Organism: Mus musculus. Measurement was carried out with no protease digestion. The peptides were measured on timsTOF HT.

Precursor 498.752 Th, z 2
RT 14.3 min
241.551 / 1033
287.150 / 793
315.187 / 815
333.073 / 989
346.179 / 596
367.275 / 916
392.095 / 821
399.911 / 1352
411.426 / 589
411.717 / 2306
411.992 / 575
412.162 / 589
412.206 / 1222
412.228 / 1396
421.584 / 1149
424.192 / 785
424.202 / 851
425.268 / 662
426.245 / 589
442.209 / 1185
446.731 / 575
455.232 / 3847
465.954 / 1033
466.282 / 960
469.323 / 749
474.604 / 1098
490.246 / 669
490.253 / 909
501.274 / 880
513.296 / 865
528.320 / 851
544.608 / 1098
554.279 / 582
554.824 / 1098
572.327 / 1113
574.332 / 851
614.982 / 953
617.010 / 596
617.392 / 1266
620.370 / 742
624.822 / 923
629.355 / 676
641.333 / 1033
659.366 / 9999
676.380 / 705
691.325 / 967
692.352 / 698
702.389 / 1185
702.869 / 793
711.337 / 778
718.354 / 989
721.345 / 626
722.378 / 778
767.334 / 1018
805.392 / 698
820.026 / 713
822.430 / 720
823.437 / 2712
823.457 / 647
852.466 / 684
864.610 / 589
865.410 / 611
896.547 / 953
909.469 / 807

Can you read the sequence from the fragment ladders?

The precursor, m/z 498.752 with charge state 2+, has neutral mass 995.489 Da.

y series, read from the C-terminus, starting from water plus a proton (19.018):
y? 425.268: +406.250 = a stretch of undetermined residues
y? 572.327: +147.059 = F
y? 659.366: +87.039 = S
y? 822.430: +163.064 = Y
y? 909.469: +87.039 = S
MH+ - last y ion: 87.03 = S

Combined: SSYSF<gap 406.250>. These steps give only the mass of each gap.

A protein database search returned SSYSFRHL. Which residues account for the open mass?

Gap 406.250 -> RHL (406.244)
The peptide's calculated mass is 995.482 Da.

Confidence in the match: 99%
Interpreted peaks:
y6 2+: 411.717
b7-H2O 2+: 424.192
y3: 425.268
y7 2+: 455.232
p-NH3 2+: 490.246
int(YSFR): 554.279
y4: 572.327
y5: 659.366
y6-NH3: 805.392
y6: 822.430
b7: 865.410
y7: 909.469